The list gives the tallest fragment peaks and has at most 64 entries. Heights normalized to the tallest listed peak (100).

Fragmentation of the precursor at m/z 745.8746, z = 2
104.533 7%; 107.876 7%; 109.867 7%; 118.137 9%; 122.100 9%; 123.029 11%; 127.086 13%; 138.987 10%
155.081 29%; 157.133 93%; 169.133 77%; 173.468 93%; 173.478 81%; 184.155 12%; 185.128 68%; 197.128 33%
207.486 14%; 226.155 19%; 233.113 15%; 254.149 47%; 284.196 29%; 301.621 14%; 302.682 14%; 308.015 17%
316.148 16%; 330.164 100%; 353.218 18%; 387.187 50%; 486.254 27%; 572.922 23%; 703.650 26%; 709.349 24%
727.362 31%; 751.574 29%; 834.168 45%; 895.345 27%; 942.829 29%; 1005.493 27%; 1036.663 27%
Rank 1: AIVDTGTSLM[+15.9949]VGPVD (0.90)
Share of listed intensity explained: 43%; Protein match: Cathepsin D (CTSD, P07339); Residues: 292-306; Protein's organism: Homo sapiens
Annotation:
ion	m/z
y3	330.164
a2	157.133
b2	185.128
y4	387.187
int. VGP	254.149
b8-H2O	727.362
b3	284.196
b10	1005.493
y5	486.254
int. VGPV	353.218
int. VDT	316.148
y2	233.113

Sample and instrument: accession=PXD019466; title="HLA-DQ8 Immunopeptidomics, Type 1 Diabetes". Organism: Homo sapiens. Experimental condition: material: B lymphoblastoid cells (EBV-transformed), HLA-DQ8 immunopurified peptides; extract: anti-HLA-DQ immunoaffinity, acid elution. The spectra come from peptides that were not subjected to protease digestion. Instrument used: Orbitrap Fusion.